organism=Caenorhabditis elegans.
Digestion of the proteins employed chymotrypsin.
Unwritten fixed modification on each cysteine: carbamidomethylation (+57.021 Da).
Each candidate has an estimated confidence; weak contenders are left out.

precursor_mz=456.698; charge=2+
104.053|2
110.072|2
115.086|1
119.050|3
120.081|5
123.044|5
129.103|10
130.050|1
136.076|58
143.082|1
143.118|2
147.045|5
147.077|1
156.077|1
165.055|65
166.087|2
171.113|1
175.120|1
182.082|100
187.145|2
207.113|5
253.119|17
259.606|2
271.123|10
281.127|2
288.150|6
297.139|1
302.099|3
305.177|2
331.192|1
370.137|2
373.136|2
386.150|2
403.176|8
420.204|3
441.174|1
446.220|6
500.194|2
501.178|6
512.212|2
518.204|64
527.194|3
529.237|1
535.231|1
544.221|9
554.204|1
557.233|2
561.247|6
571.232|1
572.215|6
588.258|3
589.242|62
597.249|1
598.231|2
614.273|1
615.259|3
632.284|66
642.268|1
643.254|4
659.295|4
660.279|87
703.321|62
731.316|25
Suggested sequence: MRDDAAAY - 99%
Mods: none
Elemental formula: C37H57N11O14S
Cleavages seen: 6 of 7
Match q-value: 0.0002
Source protein: Small ribosomal subunit protein eS6 (rps-6, Q9NEN6)
Residues: 202-209
Taxon: Caenorhabditis elegans
Termini: one end was not made by the enzyme
Order not fixed by the main ion series: M1-R2
Marked peaks: 104.053 is immonium M, 115.086 is internal-AA-28, 136.076 is immonium Y, 143.082 is internal-AA, 182.082 is y1, 253.119 is y2, 259.606 is b4^2, 271.123 is b2-17, 288.150 is b2, 302.099 is internal-DDA, 373.136 is internal-DDAA, 386.150 is b3-17, 403.176 is b3, 500.194 is b4-18, 501.178 is b4-17, 518.204 is b4, 561.247 is a5, 571.232 is b5-18, 572.215 is b5-17, 589.242 is b5, 632.284 is a6, 642.268 is b6-18, 643.254 is b6-17, 660.279 is b6, 703.321 is a7, 731.316 is b7